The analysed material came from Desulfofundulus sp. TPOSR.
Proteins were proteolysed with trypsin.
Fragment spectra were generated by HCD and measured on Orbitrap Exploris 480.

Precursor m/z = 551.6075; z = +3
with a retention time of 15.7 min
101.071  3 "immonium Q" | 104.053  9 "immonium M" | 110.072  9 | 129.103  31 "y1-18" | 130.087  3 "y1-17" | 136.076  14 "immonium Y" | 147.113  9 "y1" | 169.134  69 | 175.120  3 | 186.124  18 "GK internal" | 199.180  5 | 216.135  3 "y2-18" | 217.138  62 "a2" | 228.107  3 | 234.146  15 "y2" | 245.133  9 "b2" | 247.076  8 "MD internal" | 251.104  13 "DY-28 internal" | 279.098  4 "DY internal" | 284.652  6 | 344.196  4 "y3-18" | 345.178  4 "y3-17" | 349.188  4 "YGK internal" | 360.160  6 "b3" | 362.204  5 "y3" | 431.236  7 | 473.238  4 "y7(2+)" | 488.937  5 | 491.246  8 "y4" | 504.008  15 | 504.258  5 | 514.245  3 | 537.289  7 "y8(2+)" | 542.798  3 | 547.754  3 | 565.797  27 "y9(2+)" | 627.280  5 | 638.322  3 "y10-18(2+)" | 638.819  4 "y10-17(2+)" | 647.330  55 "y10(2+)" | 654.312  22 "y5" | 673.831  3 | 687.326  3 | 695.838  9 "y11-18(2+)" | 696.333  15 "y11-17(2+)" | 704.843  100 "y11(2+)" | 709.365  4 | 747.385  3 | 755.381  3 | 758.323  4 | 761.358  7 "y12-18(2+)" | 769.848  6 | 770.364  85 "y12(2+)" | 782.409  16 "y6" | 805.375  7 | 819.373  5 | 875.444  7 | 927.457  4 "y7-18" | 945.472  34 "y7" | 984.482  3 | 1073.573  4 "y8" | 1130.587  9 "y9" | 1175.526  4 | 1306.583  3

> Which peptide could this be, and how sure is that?
LMDYGKYKYEQSK
Est. probability: 99%

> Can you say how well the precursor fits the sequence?
Against the calculated m/z of 551.6045, the error is +5.5 ppm.

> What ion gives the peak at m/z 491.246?
What appears at m/z 491.246 is y4, namely the last 4 residues (EQSK), charge 1+.